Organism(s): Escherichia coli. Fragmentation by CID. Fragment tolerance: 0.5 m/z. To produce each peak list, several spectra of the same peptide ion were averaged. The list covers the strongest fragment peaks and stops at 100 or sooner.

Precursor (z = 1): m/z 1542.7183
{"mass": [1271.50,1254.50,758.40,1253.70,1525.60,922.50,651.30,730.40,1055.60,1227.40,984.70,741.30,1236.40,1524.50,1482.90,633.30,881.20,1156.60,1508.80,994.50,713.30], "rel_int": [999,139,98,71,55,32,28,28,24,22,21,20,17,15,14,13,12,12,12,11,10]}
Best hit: NYLTEHPEATDPR
Estimated probability: 99%
Elemental formula: C66H99N19O24
Calculated mass: 1541.7110 Da
Explained intensity: 84%
Bonds covered: 4 of 12
Protein: D-tagatose-1,6-bisphosphate aldolase subunit GatY (gatY, P0C8J6)
Position in protein: 245-257
Taxon: Escherichia coli
Residues whose order the peaks leave open: N1-E5, P7-A9, T10-D11, P12-R13
Explained peaks: 922.50 is y8; 758.40 is b6; 1055.60 is b9; 1271.50 is b11; 1253.70 is b11-H2O; 1254.50 is b11-NH3; 730.40 is a6